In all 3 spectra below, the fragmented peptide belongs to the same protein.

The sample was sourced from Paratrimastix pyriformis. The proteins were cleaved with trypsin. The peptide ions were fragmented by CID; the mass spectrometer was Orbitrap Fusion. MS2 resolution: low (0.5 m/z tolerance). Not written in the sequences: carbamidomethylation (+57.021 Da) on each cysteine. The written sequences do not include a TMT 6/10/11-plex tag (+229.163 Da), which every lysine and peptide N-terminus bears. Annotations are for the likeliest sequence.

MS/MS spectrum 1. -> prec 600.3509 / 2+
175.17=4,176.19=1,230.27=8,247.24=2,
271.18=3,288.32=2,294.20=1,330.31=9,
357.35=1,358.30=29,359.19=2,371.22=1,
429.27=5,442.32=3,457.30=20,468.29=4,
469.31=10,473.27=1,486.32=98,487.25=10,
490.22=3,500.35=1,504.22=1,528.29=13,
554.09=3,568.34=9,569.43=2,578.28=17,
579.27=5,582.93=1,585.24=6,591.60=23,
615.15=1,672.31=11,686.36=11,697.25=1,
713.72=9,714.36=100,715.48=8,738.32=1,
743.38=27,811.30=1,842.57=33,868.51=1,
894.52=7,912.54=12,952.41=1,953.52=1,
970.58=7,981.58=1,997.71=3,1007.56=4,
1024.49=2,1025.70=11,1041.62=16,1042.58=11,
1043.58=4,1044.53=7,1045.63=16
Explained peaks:
y1	175.17
y2	288.32
y4	486.32
y6	672.31
y7	743.38
y8	842.57
b1	358.30
b2	457.30
b3	528.29
b4	585.24
b5	714.36
b7	912.54
b8	1025.70
y2-NH3	271.18
y4-H2O	468.29
y4-NH3	469.31
b4-NH3	568.34
b7-H2O	894.52
b8-H2O	1007.56
a1	330.31
a2	429.27
a5	686.36
a8	997.71
parent-H2O^2+	591.60
b1 iso1	359.19
y4 iso1	487.25
b4-NH3 iso1	569.43
b5 iso1	715.48
Peptide candidates:
1. QVAGEPTIR	almost certain

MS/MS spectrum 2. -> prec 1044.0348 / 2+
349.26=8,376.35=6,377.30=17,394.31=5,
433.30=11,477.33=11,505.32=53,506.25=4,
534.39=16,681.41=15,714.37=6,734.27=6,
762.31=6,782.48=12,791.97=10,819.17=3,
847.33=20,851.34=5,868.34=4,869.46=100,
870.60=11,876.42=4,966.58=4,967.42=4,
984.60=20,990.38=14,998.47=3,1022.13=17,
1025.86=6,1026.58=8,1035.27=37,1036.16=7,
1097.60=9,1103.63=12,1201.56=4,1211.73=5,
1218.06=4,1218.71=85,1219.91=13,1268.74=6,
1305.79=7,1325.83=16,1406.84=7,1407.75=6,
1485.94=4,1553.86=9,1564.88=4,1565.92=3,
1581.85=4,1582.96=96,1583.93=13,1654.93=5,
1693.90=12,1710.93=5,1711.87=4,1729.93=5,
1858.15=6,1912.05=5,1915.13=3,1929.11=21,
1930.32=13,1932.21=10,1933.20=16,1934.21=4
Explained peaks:
y1	376.35
y2	433.30
y3	534.39
y4	681.41
y5	782.48
y6	869.46
y7	984.60
y8	1097.60
y9	1211.73
y10	1268.74
y11	1325.83
y13	1582.96
y13^2+	791.97
y14	1710.93
b1	377.30
b2	505.32
b4	762.31
b6	876.42
b7	990.38
b8	1103.63
b9	1218.71
b10	1305.79
b11	1406.84
b12	1553.86
b13	1654.93
b14	1711.87
y7-H2O	966.58
y13-H2O	1564.88
b9-NH3	1201.56
a1	349.26
a2	477.33
b14-H2O or y14-NH3	1693.90
parent-H2O^2+	1035.27
b2 iso1	506.25
y6 iso1	870.60
b9 iso1	1219.91
b11 iso1	1407.75
y13-H2O iso1	1565.92
y13 iso1	1583.93
Peptide candidates:
1. FQPCGGNLDSTFTGK	almost certain

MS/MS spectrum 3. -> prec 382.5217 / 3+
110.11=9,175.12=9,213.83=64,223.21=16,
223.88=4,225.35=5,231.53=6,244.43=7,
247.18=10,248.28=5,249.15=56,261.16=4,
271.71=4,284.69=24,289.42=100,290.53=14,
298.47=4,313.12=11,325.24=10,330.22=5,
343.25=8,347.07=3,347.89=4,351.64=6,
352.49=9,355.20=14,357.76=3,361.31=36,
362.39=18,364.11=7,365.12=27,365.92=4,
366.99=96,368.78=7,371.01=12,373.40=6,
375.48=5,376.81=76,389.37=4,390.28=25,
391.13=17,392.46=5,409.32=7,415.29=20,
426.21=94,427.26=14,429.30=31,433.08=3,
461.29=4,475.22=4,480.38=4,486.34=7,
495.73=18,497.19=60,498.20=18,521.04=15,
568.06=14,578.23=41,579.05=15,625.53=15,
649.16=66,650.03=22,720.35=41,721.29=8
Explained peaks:
y1	175.12
y2	289.42
y3	426.21
y3^2+	213.83
y4	497.19
y4^2+	249.15
y5^2+	284.69
y6^2+	313.12
b1	390.28
b2	521.04
b3	578.23
b4	649.16
b4^2+	325.24
b5	720.35
b6^2+	429.30
b7^2+	486.34
parent-H2O^3+	376.81
imm. H	110.11
y3 iso1	427.26
y4 iso1	498.20
b3 iso1	579.05
b4 iso1	650.03
b5 iso1	721.29
Peptide candidates:
1. CMGAAHNR	almost certain

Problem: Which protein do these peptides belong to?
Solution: Autophagy-related protein 27 (PAPYR_4120, A0ABQ8UKJ7).

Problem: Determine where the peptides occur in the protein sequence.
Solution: FQPCGGNLDSTFTGK (57-71), CMGAAHNR (125-132), QVAGEPTIR (142-150).

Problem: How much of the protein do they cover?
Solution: 32 of 250 residues (13%).